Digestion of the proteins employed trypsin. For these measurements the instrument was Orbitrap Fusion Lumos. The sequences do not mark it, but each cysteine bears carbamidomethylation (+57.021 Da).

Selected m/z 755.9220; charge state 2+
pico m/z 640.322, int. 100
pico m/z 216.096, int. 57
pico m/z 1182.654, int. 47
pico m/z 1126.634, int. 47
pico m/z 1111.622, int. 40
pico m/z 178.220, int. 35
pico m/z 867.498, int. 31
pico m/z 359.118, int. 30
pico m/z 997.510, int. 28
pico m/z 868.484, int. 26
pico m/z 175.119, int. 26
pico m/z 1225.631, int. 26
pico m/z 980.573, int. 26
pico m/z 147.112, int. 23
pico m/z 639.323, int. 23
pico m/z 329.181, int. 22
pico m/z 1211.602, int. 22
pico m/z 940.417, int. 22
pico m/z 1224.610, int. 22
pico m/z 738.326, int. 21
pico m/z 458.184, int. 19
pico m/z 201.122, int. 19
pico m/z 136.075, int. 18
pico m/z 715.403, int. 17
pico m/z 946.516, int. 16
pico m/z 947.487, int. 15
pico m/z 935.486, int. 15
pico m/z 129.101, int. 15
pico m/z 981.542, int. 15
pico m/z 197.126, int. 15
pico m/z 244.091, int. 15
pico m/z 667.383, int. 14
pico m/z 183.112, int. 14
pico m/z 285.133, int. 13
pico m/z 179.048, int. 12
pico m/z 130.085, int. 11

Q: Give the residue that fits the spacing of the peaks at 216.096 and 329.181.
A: It works out to 113.085, which fits leucine or isoleucine (L/I) (residue mass 113.084).

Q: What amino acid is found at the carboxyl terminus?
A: The residue is arginine (R).

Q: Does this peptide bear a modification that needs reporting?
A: Negative.

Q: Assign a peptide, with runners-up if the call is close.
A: {"TNIAMLTVLHEIR": "confident"}

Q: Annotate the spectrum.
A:
| m/z | ion |
|---|---|
| 175.119 | y1 |
| 216.096 | b2 |
| 329.181 | b3 |
| 667.383 | y5 |
| 867.498 | y7 |
| 980.573 | y8 |
| 1111.622 | y9 |
| 1182.654 | y10 |

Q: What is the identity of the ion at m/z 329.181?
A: m/z 329.181 is due to b3, that is, the first 3 residues (TNI), charge 1+.

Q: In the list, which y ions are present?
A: y1, y5, y7, y8, y9 and y10.

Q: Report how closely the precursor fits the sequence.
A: Theoretical m/z 755.9241; mass error -2.8 ppm.

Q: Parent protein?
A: Activating signal cointegrator 1 complex subunit 3 (ASCC3, Q8N3C0), residues 506 to 518.